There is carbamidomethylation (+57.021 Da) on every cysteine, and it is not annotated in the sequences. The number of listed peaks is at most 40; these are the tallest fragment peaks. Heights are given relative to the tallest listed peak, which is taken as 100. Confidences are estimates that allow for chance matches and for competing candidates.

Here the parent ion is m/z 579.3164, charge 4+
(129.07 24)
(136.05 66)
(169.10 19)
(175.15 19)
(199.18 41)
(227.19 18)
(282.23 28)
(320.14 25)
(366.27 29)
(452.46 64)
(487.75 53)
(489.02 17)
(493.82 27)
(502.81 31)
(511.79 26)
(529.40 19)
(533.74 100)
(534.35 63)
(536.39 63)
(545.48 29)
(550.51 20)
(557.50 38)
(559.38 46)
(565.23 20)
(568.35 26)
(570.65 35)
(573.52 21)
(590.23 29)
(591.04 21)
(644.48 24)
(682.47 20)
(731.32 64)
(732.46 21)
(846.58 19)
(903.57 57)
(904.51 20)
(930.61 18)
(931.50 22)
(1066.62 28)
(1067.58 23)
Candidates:
1. EKTLHSSAPALIYGDSDLIKR [near certain]
Molecular formula: C102H168N28O33 | Calculated mass: 2313.2329 Da | Precursor error: +1.6 ppm | Share of listed intensity explained: 57% | Backbone bonds with an ion: 11 of 20 | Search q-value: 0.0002 | Source protein: Ribonuclease E (rne, A0ABU5LQ99) | Residues: 272-292 | Observed mass: 2313.236 Da | Order taken from the database: E1-A8, L18-K20
What each peak is:
y1	175.15
y4	529.40
y5	644.48
y6++	366.27
y7	846.58
y8	903.57
y8++	452.46
y9	1066.62
y9++	533.74
y12++	682.47
y13+++	487.75
b10++	511.79
b11++	568.35
b10-H2O++	502.81
b11-H2O++	559.38
y10++ or b17-H2O+++	590.23
y6 or y13++	731.32
imm. Y	136.05
y8 isotope	904.51
y9 isotope	1067.58

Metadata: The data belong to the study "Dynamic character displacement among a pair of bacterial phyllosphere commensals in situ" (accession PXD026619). Species listed for the study: Rhizobium sp. Leaf68 and Sphingomonas sp. Leaf257. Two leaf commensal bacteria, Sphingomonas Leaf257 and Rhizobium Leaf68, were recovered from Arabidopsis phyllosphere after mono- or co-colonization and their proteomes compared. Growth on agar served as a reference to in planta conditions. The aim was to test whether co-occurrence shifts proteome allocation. Peptides were produced with trypsin as the protease. Mass spectrometer: Orbitrap Fusion. Fragmentation method: HCD. Fragments were measured at unit resolution, so match them within 0.5 m/z.